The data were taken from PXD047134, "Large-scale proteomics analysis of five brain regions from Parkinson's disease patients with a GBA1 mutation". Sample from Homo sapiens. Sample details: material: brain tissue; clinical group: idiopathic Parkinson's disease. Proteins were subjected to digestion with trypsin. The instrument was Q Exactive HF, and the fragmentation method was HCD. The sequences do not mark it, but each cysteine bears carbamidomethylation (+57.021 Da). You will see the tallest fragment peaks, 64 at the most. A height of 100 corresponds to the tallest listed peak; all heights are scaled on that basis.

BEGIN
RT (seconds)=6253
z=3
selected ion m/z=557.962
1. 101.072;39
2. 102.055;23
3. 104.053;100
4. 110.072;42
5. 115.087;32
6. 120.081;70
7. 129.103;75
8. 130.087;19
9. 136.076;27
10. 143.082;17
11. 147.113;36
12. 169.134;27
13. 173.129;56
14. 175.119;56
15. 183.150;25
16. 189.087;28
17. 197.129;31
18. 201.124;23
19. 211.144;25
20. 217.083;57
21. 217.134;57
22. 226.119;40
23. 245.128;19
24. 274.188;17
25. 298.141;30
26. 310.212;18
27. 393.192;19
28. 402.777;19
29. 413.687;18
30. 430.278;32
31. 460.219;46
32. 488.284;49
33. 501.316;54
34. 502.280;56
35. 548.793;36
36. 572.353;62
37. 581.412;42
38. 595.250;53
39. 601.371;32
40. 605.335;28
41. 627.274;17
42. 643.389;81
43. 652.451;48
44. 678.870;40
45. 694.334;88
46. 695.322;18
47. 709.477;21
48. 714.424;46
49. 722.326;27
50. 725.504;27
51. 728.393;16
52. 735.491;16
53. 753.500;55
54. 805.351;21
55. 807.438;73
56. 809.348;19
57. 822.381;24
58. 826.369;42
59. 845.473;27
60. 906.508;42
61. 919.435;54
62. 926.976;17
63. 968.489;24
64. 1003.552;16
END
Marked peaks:
175.119	y1 +R
488.284	y4 +AIE
601.371	y5 +L
968.489	y8 +DN(+0.98)H
548.793	y9++ +K
605.335	y10++ +L
678.870	y11++ +F
217.083	b2 +DT
298.141	b3-H2O
189.087	a2
102.055	imm E
110.072	imm H
120.081	imm F
Best hit: DTVFLKDN(+0.98)HLAIER
Estimated confidence: fairly confident
Elemental formula: C74H118N20O24
Intensity explained: 21%
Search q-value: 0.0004
Protein match: Band 4.1-like protein 1 (EPB41L1, Q9H4G0)
Protein positions: 590-603
Order not shown by the fragments: D1-T2, D7-H9, A11-E13